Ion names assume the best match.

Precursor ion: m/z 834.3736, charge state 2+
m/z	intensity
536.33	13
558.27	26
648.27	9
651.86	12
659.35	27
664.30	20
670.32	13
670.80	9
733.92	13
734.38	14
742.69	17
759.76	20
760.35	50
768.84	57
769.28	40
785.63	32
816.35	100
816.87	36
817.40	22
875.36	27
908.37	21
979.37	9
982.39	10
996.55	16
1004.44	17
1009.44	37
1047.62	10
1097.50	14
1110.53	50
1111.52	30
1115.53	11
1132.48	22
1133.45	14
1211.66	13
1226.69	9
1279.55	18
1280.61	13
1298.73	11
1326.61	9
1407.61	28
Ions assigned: y4 536.33; y5 +Q 664.30; y7 +DE 908.37; y8 +T 1009.44; y9 +T 1110.53; y11 +SE 1326.61; b5 558.27; b6 +T 659.35; b7 +T 760.35; b8 +D 875.36; b9 +E 1004.44; b10 +Q 1132.48; b11 +F 1279.55; b12 +Q 1407.61; b10-NH3 1115.53; y9 isotope 1111.52; b10 isotope 1133.45; b11 isotope 1280.61
Peptide call: NINSETTDEQFQEL
Confidence in the match: 0.99
Other candidates: none in contention
Mods: none
Molecular formula: C69H106N18O30
Monoisotopic mass: 1666.7322 Da
Share of listed intensity explained: 47%
Bond coverage: 9 of 13
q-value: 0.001
Neutral mass: 1666.733 Da
Order not fixed by the main ion series: N1-N3, S4-E5, E13-L14

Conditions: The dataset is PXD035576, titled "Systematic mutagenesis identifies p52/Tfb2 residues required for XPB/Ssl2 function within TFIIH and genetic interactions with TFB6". Sample origin: Saccharomyces cerevisiae. Recorded for this sample: material: Rad3-protein A immunoprecipitate (TFIIH) from whole-cell extract; medium: CSM minus leucine; extract: IgG pull-down, TEV elution, trypsin digest. The peptides result from digestion with trypsin. Spectra were acquired on Orbitrap Eclipse. Fragment masses are of low resolution, good to about 0.5 m/z.